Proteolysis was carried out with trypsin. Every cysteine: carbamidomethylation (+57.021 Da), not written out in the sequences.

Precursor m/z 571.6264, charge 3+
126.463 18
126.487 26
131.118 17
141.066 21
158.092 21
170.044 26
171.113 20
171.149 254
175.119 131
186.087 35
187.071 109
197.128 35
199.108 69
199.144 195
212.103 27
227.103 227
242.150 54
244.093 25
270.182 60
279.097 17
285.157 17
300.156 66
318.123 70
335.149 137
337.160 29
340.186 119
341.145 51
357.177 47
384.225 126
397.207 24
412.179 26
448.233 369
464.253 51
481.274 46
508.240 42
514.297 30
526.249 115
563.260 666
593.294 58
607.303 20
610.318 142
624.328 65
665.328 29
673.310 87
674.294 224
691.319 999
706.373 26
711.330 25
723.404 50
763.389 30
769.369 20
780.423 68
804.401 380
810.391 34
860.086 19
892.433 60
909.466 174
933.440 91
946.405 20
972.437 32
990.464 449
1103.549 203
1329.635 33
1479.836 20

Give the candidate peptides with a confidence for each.
VVANPELGEIQDLCR (99%)

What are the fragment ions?
175.119 -> y(1), 335.149 -> y(2), 448.233 -> y(3), 563.260 -> y(4), 691.319 -> y(5), 804.401 -> y(6), 933.440 -> y(7), 990.464 -> y(8), 1103.549 -> y(9), 1329.635 -> y(11), 665.328 -> y(11)^2+, 199.144 -> b(2), 270.182 -> b(3), 384.225 -> b(4), 481.274 -> b(5), 610.318 -> b(6), 723.404 -> b(7), 780.423 -> b(8), 909.466 -> b(9), 158.092 -> y(1)-NH3, 318.123 -> y(2)-NH3, 673.310 -> y(5)-H2O, 674.294 -> y(5)-NH3, 337.160 -> y(5)-H2O^2+, 464.253 -> b(5)-NH3, 593.294 -> b(6)-NH3, 706.373 -> b(7)-NH3, 763.389 -> b(8)-NH3, 892.433 -> b(9)-NH3, 171.149 -> a(2), 171.113 -> internal VA, 186.087 -> internal AN, 187.071 -> internal GE, 199.108 -> internal PE-CO, 212.103 -> internal NP, 227.103 -> internal PE, 242.150 -> internal IQ, 244.093 -> internal QD, 285.157 -> internal VAN, 300.156 -> internal ELG, 340.186 -> internal PEL, 341.145 -> internal NPE, 357.177 -> internal IQD, 397.207 -> internal PELG, 412.179 -> internal ANPE, 526.249 -> internal PELGE